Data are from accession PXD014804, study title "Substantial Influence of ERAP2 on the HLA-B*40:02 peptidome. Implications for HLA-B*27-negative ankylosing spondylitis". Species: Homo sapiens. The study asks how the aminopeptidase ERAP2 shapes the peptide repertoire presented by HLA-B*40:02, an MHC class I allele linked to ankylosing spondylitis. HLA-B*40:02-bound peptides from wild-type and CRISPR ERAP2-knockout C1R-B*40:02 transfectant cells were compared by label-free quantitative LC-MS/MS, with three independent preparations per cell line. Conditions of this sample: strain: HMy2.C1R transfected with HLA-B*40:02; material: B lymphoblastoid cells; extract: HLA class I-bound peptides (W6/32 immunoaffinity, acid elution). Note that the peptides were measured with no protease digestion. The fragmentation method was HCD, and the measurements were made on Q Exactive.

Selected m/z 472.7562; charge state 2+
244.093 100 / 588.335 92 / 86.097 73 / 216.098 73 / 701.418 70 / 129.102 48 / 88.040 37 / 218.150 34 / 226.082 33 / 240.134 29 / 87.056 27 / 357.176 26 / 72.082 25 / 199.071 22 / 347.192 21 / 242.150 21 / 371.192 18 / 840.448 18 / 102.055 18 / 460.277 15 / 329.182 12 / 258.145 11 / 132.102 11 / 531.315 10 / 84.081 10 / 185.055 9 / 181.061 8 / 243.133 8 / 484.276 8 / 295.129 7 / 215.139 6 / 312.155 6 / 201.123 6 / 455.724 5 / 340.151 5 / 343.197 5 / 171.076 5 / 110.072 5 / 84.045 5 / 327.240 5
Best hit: NEIGAIEKA
How sure: confident, 99%
PTMs: none
Formula: C40H69N11O15
Calculated monoisotopic mass: 943.4975 Da
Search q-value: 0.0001
Protein: Growth hormone-inducible transmembrane protein (GHITM, Q9H3K2)
Taxon: Homo sapiens
Order not fixed by the main ion series: N1-E2, K8-A9
Peaks accounted for: 218.150 y2+; 347.192 y3+; 460.277 y4+; 531.315 y5+; 588.335 y6+; 701.418 y7+; 244.093 b2+; 357.176 b3+; 201.123 y2-NH3+; 226.082 b2-H2O+; 340.151 b3-NH3+; 87.056 a1+; 216.098 a2+; 329.182 a3+; 215.139 internal EI-CO; 240.134 internal EK-H2O; 242.150 internal IGA; 243.133 internal EI; 258.145 internal EK; 371.192 internal EIGA; 84.045 imm(E-H2O); 84.081 imm(K-NH3); 86.097 imm(L/I); 102.055 imm(E)